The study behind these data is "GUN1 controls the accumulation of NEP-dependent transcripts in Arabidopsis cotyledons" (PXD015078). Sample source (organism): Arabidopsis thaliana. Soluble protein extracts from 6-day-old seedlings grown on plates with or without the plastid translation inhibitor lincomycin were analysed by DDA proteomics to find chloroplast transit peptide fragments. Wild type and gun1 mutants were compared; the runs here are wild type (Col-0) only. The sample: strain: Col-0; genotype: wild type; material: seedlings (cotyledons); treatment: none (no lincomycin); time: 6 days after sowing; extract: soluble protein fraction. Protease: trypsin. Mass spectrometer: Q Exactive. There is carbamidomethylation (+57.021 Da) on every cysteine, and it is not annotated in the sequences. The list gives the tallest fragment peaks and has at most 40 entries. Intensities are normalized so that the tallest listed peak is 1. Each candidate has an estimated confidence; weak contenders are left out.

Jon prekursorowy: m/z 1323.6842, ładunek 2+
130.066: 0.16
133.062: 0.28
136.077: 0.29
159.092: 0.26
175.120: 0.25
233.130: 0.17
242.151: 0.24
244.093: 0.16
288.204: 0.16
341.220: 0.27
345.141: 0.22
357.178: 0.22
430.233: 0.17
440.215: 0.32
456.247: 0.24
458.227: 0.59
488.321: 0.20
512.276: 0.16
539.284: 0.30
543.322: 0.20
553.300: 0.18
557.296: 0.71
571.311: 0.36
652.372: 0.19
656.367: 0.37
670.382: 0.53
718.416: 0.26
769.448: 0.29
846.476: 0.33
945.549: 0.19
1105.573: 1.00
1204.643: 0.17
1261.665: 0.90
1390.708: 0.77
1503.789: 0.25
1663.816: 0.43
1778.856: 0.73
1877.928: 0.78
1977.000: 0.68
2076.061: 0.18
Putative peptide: ITDGALVVVDCIEGVCVQTETVLR
Conf.: very high
Molecular formula: C112H192N30O39S2
Theoretical neutral mass: 2645.3404 Da
Explained intensity: 78%
Bonds covered: 17 of 23
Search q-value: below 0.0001
Observed mass: 2645.354 Da
Stretches of unproven order: I1-A5, T19-E20, T21-V22
Identified fragments: 175.12 -> y1, 288.20 -> y2, 488.32 -> y4, 718.42 -> y6, 846.48 -> y7, 945.55 -> y8, 1105.57 -> y9, 1204.64 -> y10, 1261.67 -> y11, 1390.71 -> y12, 1503.79 -> y13, 1663.82 -> y14, 1778.86 -> y15, 1877.93 -> y16, 1977.00 -> y17, 2076.06 -> y18, 458.23 -> b5, 571.31 -> b6, 670.38 -> b7, 769.45 -> b8, 440.22 -> b5-H2O, 553.30 -> b6-H2O, 652.37 -> b7-H2O, 430.23 -> a5, 242.15 -> internal-GAL, 244.09 -> internal-DGA, 341.22 -> internal-GALV, 345.14 -> internal-TDGA, 357.18 -> internal-DGAL